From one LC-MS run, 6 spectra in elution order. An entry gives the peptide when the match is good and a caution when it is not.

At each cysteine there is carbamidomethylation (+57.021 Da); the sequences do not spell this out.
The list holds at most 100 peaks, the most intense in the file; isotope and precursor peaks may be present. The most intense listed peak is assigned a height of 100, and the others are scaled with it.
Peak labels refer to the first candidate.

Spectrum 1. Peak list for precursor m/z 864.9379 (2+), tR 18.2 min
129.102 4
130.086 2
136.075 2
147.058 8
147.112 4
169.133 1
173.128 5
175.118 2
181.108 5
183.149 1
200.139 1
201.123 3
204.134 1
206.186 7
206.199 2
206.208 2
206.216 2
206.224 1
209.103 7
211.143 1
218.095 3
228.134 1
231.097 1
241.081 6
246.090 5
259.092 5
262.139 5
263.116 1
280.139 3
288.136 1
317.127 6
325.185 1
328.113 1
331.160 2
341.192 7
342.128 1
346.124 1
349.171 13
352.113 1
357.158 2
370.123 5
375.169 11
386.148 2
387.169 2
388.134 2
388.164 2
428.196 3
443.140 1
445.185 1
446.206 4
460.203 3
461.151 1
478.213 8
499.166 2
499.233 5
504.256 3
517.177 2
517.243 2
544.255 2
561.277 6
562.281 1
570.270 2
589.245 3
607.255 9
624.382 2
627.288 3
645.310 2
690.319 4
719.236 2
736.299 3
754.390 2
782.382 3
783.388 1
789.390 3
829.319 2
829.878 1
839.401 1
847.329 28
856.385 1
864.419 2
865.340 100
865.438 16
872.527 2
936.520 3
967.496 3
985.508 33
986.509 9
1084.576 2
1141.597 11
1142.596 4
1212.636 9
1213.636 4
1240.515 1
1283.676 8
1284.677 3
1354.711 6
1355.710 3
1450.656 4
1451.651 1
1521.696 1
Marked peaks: none made
ID: unassigned

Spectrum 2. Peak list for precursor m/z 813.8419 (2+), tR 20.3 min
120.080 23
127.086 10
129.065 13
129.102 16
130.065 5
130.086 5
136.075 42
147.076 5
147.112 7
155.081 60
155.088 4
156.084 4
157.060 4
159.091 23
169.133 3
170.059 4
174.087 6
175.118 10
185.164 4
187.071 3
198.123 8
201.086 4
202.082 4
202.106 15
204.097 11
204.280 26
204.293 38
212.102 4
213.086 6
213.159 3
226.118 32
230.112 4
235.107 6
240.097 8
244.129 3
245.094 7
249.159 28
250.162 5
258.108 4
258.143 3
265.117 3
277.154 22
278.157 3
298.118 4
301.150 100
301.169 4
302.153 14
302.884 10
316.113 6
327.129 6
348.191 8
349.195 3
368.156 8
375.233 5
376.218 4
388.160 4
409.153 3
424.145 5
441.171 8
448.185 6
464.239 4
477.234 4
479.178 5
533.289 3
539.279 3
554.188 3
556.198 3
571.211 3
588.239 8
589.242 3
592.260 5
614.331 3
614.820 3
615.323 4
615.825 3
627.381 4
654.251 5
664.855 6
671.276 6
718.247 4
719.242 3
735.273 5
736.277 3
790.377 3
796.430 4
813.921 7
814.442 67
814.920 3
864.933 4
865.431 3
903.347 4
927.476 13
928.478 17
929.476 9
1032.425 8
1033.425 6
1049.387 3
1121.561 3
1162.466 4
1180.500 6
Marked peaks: y(2) +AG 147.076, y(3) +G 204.097, y(4) +P 301.150, y(5) +M[Oxidation] 448.185, b(2) +IY 277.154, b(3) +A 348.191, b(4) +E 477.234, b(5) +D 592.260, b(9) 1032.425, y(2)-H2O 129.065, b(10)-NH3 1162.466, a(2) 249.159, int(PGA) 226.118, int(AED) 316.113, int(PDN) 327.129, int(NFM[Oxidation]) 409.153, int(PDNN) 441.171, int(YAED) 479.178, int(PDNNF) 588.239, int(PDNNFM[Oxidation]) 735.273, imm. F 120.080, imm. Y 136.075, a(2) 13C 250.162, b(2) 13C 278.157, y(4) 13C 302.153, b(3) 13C 349.195, int(PDNNF) 13C 589.242, int(PDNNFM[Oxidation]) 13C 736.277, b(9) 13C 1033.425
ID: IYAEDPDNNFM[Oxidation]PGAG
ID confidence: near certain, 99%
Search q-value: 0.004

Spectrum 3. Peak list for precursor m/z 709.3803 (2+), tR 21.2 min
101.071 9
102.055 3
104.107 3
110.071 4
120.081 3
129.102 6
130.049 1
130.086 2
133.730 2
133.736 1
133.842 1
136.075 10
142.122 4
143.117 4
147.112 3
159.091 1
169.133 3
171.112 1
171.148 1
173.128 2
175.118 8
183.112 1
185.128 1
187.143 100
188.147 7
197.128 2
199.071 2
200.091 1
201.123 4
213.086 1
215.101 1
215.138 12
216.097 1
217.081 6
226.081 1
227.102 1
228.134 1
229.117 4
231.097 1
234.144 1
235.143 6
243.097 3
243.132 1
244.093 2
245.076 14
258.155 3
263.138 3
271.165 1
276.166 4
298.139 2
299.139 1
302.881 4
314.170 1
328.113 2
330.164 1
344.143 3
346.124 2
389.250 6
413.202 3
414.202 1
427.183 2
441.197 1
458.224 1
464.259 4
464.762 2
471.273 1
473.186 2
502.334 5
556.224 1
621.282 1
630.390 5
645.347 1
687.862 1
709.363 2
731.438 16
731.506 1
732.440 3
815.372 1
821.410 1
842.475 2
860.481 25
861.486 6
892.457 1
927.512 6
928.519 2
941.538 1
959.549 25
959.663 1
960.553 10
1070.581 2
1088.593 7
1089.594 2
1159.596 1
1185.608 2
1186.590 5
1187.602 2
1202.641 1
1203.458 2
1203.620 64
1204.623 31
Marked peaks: y(1) +R 175.118, y(2) +T 276.166, y(3) +L 389.250, y(4) +I 502.334, y(5) +Q 630.390, y(6) +T 731.438, y(7) +E 860.481, y(8) +V 959.549, y(9) +E 1088.593, y(10) +N[Deamidated] 1203.620, b(2) +TI 215.138, b(3) +N[Deamidated] 330.164, y(2)-H2O 258.155, y(7)-H2O 842.475, y(8)-H2O 941.538, y(8)-H2O++ 471.273, y(9)-H2O 1070.581, y(10)-H2O 1185.608, y(10)-NH3 1186.590, b(2)-H2O 197.128, b(4)-H2O 441.197, a(2) 187.143, int(IN[Deamidated]-CO) 201.123, int(ET-H2O) 213.086, int(N[Deamidated]E-CO) 217.081, int(IN[Deamidated]) 229.117, int(ET) 231.097, int(N[Deamidated]E) 245.076, int(N[Deamidated]EV) 344.143, int(VETQ) 458.224, int(N[Deamidated]EVE) 473.186, imm. Q 101.071, imm. E 102.055, a(2) 13C 188.147, y(6) 13C 732.440, y(7) 13C 861.486, y(8) 13C 960.553, y(9) 13C 1089.594, y(10)-NH3 13C 1187.602, y(10) 13C 1204.623
ID: TIN[Deamidated]EVETQILTR
ID confidence: near certain, 99%
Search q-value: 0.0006

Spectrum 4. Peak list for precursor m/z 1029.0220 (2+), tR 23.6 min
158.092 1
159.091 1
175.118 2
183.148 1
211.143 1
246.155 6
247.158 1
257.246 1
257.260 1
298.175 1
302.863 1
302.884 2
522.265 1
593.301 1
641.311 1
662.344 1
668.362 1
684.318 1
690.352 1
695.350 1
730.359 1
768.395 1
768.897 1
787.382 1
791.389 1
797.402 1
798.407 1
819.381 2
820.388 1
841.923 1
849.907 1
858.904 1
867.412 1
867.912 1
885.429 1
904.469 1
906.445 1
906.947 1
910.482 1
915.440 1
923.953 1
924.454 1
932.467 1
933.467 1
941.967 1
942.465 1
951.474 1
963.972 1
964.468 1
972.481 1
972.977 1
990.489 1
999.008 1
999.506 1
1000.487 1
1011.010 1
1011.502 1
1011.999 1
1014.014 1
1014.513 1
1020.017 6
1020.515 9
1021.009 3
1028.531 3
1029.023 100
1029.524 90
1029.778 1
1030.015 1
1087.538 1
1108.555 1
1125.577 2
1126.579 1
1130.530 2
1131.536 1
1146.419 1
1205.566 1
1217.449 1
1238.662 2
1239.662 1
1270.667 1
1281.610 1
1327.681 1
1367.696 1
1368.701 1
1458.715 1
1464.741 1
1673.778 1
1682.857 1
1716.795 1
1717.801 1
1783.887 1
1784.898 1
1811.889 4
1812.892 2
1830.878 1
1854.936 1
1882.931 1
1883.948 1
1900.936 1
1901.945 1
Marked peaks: y(1) +R 175.118, y(2) +A 246.155, y(4) +FE 522.265, y(5) +A 593.301, y(6) +H 730.359, y(7) +G 787.382, y(8) +Q 915.440, y(10) +PL 1125.577, y(11) +I 1238.662, y(12) +E 1367.696, y(15)++ +SQE[Cation:Na] 867.412, y(16)++ +L 923.953, y(17)++ +P 972.481, b(2) +IP 211.143, b(7) 819.381, b(8) +I 932.467, b(11) +PLQ 1270.667, b(12) +G 1327.681, b(13) +H 1464.741, b(14)++ +A 768.395, b(15) +F 1682.857, b(15)++ 841.923, b(16) +E 1811.889, b(16)++ 906.445, b(17) +A 1882.931, b(17)++ 941.967, y(1)-NH3 158.092, y(10)-NH3 1108.555, y(15)-NH3 1716.795, y(15)-NH3++ 858.904, y(17)-NH3++ 963.972, b(9)-H2O 1011.502, a(2) 183.148, a(7) 791.389, a(8) 904.469, a(16) 1783.887, a(17) 1854.936, p-H2O++ 1020.017, p-NH3++ 1020.515, p++ 1029.023, int(PLS) 298.175, y(2) 13C 247.158, b(14)++ 13C 768.897, b(7) 13C 820.388, y(15)++ 13C 867.912, b(16)++ 13C 906.947, y(16)++ 13C 924.454, b(8) 13C 933.467, b(17)++ 13C 942.465, y(17)-NH3++ 13C 964.468, y(17)++ 13C 972.977, p-NH3++ 13C 1021.009, p++ 13C 1029.524, y(10) 13C 1126.579, y(11) 13C 1239.662, y(12) 13C 1368.701, y(15)-NH3 13C 1717.801, a(16) 13C 1784.898, b(16) 13C 1812.892, b(17) 13C 1883.948
ID: IPLSQEEIPLQGHAFEAR with a sodium ion in place of a proton (+21.982 Da) (unlocalised)
ID confidence: very likely, 90%

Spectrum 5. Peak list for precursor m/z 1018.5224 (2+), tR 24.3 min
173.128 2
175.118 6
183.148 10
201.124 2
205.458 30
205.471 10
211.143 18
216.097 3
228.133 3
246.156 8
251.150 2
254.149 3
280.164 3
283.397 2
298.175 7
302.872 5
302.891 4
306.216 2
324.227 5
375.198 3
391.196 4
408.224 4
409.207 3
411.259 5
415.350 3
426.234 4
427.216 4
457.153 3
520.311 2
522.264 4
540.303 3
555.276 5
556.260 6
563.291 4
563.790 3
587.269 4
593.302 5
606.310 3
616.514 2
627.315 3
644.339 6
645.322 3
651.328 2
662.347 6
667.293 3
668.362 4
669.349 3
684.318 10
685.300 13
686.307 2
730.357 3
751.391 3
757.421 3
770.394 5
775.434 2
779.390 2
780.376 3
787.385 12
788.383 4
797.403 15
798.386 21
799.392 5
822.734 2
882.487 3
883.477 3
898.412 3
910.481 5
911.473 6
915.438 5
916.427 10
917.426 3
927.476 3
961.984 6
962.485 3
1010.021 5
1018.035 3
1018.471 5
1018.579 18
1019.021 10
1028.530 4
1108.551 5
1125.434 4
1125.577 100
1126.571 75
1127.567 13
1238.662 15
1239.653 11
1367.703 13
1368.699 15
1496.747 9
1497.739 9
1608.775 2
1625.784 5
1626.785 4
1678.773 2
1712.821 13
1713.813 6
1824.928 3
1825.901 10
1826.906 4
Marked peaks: y(1) +R 175.118, y(2) +A 246.156, y(3) +E 375.198, y(4) +F 522.264, y(5) +A 593.302, y(6) +H 730.357, y(7) +G 787.385, y(8) +Q 915.438, y(9) +L 1028.530, y(10) +P 1125.577, y(10)++ 563.291, y(11) +I 1238.662, y(12) +E 1367.703, y(13) +E 1496.747, y(14) +Q[Deamidated] 1625.784, y(15) +S 1712.821, y(16) +L 1825.901, y(17)++ +P 961.984, b(2) +IP 211.143, b(3) +L 324.227, b(4) +S 411.259, b(5) +Q[Deamidated] 540.303, b(6) +E 669.349, b(7) +E 798.386, b(8) +I 911.473, y(8)-NH3 898.412, y(10)-NH3 1108.551, y(14)-NH3 1608.775, b(3)-H2O 306.216, b(6)-H2O 651.328, b(7)-H2O 780.376, b(14)-NH3 1497.739, a(2) 183.148, a(7) 770.394, a(8) 883.477, p-NH3++ 1010.021, int(LS-CO) 173.128, int(LS) 201.124, int(PLS-H2O) 280.164, int(PLS) 298.175, int(PLSQ[Deamidated]) 427.216, int(PLSQ[Deamidated]E) 556.260, int(PLSQ[Deamidated]EE) 685.300, y(10)++ 13C 563.790, int(PLSQ[Deamidated]EE) 13C 686.307, y(7) 13C 788.383, b(7) 13C 799.392, y(17)++ 13C 962.485, y(10) 13C 1126.571, y(10) 13C2 1127.567, y(12) 13C 1368.699, y(14) 13C 1626.785, y(15) 13C 1713.813, y(16) 13C 1826.906
ID: IPLSQ[Deamidated]EEIPLQGHAFEAR
ID confidence: near certain, 99%
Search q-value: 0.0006

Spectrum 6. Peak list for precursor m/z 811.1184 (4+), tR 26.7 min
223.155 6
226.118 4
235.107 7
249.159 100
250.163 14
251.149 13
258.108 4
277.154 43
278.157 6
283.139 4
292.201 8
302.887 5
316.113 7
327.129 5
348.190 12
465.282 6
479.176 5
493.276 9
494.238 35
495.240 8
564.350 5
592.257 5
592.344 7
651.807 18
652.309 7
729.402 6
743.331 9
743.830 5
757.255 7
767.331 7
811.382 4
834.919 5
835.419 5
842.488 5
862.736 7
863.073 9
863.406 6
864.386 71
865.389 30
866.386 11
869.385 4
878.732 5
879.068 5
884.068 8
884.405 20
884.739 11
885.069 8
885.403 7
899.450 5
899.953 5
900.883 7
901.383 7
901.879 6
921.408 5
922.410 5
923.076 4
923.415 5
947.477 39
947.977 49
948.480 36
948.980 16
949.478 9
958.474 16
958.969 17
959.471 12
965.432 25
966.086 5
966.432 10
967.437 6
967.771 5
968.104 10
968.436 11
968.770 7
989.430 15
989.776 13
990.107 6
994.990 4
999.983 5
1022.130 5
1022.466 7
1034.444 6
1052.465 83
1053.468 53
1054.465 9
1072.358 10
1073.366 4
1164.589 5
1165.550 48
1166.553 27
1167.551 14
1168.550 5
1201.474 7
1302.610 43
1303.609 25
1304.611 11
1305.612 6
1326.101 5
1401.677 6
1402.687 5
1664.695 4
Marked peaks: y(4) 494.238, y(7) +SAD 767.331, y(8) +P 864.386, y(9) +T 965.432, y(10) +S 1052.465, y(11) +L 1165.550, y(12) +H 1302.610, y(12)++ 651.807, y(13) +V 1401.677, y(16)++ +GPL 834.919, y(19)++ +PGA 947.477, y(25)+++ 884.068, y(26)+++ +D 922.410, b(2) +IY 277.154, b(3) +A 348.190, b(5) +ED 592.257, b(10) 1201.474, a(2) 249.159, int(HL-CO) 223.155, int(PGA) 226.118, int(YA) 235.107, int(HL) 251.149, int(PGAG) 283.139, int(AED) 316.113, int(YAED) 479.176, int(PGAGPL) 493.276, int(PD[Cation:Na]NNFM[Oxidation]) 757.255, a(2) 13C 250.163, b(2) 13C 278.157, y(4) 13C 495.240, y(12)++ 13C 652.309, y(16)++ 13C 835.419, y(8) 13C 865.389, y(8) 13C2 866.386, y(25)+++ 13C 884.405, y(25)+++ 13C2 884.739, y(25)+++ 13C3 885.069, y(19)++ 13C 947.977, y(19)++ 13C2 948.480, y(19)++ 13C3 948.980, y(9) 13C 966.432, y(9) 13C2 967.437, y(10) 13C 1053.468, y(10) 13C2 1054.465, y(11) 13C 1166.553, y(11) 13C2 1167.551, y(11) 13C3 1168.550, y(12) 13C 1303.609, y(12) 13C2 1304.611, y(12) 13C3 1305.612, y(13) 13C 1402.687
ID: IYAEDPDNNFM[Oxidation]PGAGPLVHLSTPSADMSTR and a sodium ion in place of a proton (+21.982 Da), position not fixed by the fragments
ID confidence: very likely, 90%

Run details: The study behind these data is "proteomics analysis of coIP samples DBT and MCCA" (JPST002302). Sampled organism(s): Mus musculus. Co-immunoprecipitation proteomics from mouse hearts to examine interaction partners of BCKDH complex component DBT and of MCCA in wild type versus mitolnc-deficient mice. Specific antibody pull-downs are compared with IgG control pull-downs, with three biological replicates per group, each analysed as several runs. Recorded for this sample: genotype: wild type; treatment: anti-MCCA antibody pull-down. The peptides come from proteins digested with trypsin. Mass spectrometer Q Exactive, fragmentation HCD.